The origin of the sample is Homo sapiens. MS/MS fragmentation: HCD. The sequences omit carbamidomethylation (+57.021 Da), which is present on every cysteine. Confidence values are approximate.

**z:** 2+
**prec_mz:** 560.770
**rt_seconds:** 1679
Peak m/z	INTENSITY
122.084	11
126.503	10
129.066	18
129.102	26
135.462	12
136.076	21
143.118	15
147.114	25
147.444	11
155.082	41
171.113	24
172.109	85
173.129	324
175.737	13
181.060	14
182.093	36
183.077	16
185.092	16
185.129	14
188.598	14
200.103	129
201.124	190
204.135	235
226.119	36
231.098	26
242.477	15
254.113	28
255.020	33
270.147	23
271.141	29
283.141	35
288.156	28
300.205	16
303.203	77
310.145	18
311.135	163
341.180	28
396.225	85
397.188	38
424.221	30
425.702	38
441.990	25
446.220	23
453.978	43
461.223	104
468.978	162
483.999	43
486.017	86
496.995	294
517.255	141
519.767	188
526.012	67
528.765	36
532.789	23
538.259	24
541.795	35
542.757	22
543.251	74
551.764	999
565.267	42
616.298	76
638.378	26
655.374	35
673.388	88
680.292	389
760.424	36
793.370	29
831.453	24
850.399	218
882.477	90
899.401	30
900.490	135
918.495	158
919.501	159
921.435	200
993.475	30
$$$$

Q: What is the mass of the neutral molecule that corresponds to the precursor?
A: 1119.525 Da, the result of (m/z minus 1.00728) times 2.

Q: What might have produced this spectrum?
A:
#1 QAAGLDM(+15.99)DVGK | 99%

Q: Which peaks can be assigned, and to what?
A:
mz,ion
551.76,precursor-H2O++
680.29,y6+
204.14,y2+
850.40,y8+
921.44,y9+
311.14,b4-NH3+
200.10,b2+
461.22,y9++
172.11,a2+
303.20,y3+
616.30,y6-CH4SO+
565.27,y5+
425.70,y8++
397.19,y7++
182.09,b2-H2O+
424.22,b5-NH3+
899.40,b9-H2O+
271.14,b3+
793.37,y7+
254.11,b3-NH3+
129.10,y1-H2O+
147.11,y1+
538.26,b6-H2O+
171.11,internal-GL
129.07,internal-AG
183.08,b2-NH3+
143.12,internal-GL-CO
Probably mixed in: SLSASPALGSTK, 2+, precursor 559.81. Ions: b2+ 201.12, b3+ 288.16, y7+ 673.39, y8+ 760.42, y9+ 831.45, y10+ 918.50